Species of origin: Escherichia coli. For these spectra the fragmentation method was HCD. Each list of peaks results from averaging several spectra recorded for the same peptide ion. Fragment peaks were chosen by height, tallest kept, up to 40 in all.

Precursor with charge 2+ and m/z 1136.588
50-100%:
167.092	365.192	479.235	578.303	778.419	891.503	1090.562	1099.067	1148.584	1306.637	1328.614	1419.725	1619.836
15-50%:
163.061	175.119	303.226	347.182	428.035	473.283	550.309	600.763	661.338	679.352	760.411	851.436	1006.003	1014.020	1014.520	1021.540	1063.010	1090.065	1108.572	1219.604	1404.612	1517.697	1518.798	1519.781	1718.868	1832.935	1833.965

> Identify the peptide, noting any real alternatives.
LGH[Carbamidomethyl]NVTVIS[Carbamidomethyl]ESGINTYAQVR
Est. probability: 85%
Other possibilities: [Carbamidomethyl]-LGHNVTVIS[Carbamidomethyl]ESGINTYAQVR (confidence 15%)

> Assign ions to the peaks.
175.119 y1, 347.182 b3-18, 365.192 b3, 473.283 y4, 479.235 b4, 550.309 a5, 578.303 b5, 661.338 b6-18, 679.352 b6, 760.411 b7-18, 778.419 b7, 851.436 y7, 891.503 b8, 1021.540 y9, 1090.562 y10-18, 1108.572 y10, 1219.604 y11-18

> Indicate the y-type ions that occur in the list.
y1, y4, y7, y9 and y10.

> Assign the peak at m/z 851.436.
Peak at m/z 851.436, assigned y7: the last 7 residues (NTYAQVR), charge 1+.